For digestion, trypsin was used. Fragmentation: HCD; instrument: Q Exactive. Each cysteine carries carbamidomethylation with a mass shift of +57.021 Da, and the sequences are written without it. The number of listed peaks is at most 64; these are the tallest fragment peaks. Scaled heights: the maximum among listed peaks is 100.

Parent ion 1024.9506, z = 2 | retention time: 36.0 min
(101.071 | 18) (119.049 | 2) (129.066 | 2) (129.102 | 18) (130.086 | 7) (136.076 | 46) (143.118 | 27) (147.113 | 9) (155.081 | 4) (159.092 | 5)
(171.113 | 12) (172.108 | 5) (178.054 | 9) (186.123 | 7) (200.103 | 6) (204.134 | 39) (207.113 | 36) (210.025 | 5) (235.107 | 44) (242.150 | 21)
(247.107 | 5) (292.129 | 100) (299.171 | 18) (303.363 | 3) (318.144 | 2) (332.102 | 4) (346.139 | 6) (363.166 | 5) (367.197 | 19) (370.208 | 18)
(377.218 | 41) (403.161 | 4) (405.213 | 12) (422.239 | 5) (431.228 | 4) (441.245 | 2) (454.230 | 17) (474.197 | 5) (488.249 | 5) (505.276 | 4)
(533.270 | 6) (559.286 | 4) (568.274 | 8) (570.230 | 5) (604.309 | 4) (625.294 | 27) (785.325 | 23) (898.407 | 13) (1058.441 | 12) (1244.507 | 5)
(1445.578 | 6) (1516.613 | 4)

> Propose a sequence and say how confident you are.
YAGLQASNWCLCGNSYGK (99%)

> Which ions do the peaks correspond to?
imm. Q at 101.071, internal AG at 129.066, y(1)-H2O at 129.102, y(1)-NH3 at 130.086, imm. Y at 136.076, internal GL-CO at 143.118, y(1) at 147.113, imm. W at 159.092, internal GL at 171.113, internal QA-CO at 172.108, y(2)-H2O at 186.123, internal QA at 200.103, y(2) at 204.134, a(2) at 207.113, b(2) at 235.107, internal LQ at 242.150, b(3) at 292.129, internal GLQ at 299.171, internal CGN at 332.102, y(3) at 367.197, internal AGLQ at 370.208, a(4) at 377.218, b(4) at 405.213, y(4) at 454.230, a(5) at 505.276, b(5) at 533.270, y(5) at 568.274, b(6) at 604.309, y(6) at 625.294, y(7) at 785.325, y(8) at 898.407, y(9) at 1058.441, y(10) at 1244.507